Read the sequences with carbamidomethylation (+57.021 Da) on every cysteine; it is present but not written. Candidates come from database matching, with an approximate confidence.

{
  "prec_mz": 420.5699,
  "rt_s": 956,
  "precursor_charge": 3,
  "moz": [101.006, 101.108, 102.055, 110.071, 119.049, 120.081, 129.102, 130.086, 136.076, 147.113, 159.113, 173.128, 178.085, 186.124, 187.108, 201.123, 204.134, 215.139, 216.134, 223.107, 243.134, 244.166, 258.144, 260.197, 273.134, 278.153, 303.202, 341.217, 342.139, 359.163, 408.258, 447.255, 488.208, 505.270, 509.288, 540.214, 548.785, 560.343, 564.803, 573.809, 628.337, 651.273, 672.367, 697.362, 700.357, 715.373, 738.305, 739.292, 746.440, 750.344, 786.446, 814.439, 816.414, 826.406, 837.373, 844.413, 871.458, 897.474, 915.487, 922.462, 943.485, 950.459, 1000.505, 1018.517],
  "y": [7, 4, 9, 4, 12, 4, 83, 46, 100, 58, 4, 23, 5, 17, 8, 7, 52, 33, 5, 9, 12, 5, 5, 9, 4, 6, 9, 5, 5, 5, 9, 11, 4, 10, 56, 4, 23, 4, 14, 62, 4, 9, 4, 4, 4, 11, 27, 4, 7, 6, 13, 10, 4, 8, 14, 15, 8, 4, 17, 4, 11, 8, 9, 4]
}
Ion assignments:
ion	m/z
immonium K	101.108
immonium E	102.055
y1-H2O	129.102
y1-NH3	130.086
y1	147.113
y2-H2O	186.124
y2-NH3	187.108
y2	204.134
a2	215.139
b2	243.134
IGS internal	258.144
y3	303.202
y8 2+	408.258
y5	447.255
ESDR internal	488.208
y10 2+	509.288
b11-NH3 2+	548.785
y6	560.343
y11-H2O 2+	564.803
y11 2+	573.809
a6	672.367
b6	700.357
Candidate peptides:
#1 IESDRVIGSVGK [0.99]
Mods: none; Chemical formula: C53H94N16O19; Explained intensity: 55%; Backbone bonds with an ion: 8 of 11; Protein match: Integrator complex subunit 6 (INTS6, Q9UL03); Order not shown by the fragments: S3-D4, R5-V6, G8-S9

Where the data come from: In terms of species, the sample is from Homo sapiens. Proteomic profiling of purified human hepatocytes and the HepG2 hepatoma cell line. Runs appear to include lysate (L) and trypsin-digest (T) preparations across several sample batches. Recorded for this sample: method: Q Exactive, LC-MS/MS. The digest was prepared with trypsin. Fragmented using HCD.